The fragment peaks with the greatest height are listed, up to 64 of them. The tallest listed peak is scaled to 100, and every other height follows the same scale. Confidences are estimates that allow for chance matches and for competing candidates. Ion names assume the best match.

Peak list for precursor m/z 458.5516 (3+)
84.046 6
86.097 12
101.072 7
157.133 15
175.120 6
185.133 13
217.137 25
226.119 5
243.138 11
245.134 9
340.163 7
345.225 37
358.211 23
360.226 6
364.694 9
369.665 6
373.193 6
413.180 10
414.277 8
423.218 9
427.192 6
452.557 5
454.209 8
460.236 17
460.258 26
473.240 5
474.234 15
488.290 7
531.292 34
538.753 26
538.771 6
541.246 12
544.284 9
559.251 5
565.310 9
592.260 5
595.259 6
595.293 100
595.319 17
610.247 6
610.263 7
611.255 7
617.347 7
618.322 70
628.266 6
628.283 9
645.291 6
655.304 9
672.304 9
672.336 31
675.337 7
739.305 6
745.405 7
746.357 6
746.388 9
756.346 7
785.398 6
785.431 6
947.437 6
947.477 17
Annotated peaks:
mz,ion
175.120,y1
345.225,y3
460.258,y4
531.292,y5
618.322,y6
746.388,y7
340.163,b3
454.209,b4
541.246,b5
628.266,b6
756.346,b7
364.694,y7-H2O^2
610.263,b6-H2O
611.255,b6-NH3
739.305,b7-NH3
452.557,prec-H2O^3
84.046,imm Q-NH3
86.097,imm L/I
101.072,imm Q
Call: NPQNSSQSADGLR, 0.99
PTMs: none | Elemental formula: C53H88N20O23 | Calculated monoisotopic mass: 1372.6331 Da | Precursor error: -0.1 ppm | Matched intensity: 36% | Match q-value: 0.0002 | From protein: Splicing factor U2AF 35 kDa subunit (U2AF1, Q01081) | Residues: 54-66 | Protein's organism: Homo sapiens

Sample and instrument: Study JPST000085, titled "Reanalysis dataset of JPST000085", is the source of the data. The sample was taken from Homo sapiens. Sample conditions: strain: 585A1 induced pluripotent stem cell line; material: cells. The peptides come from proteins digested with trypsin. Mass spectrometer used: TripleTOF 5600.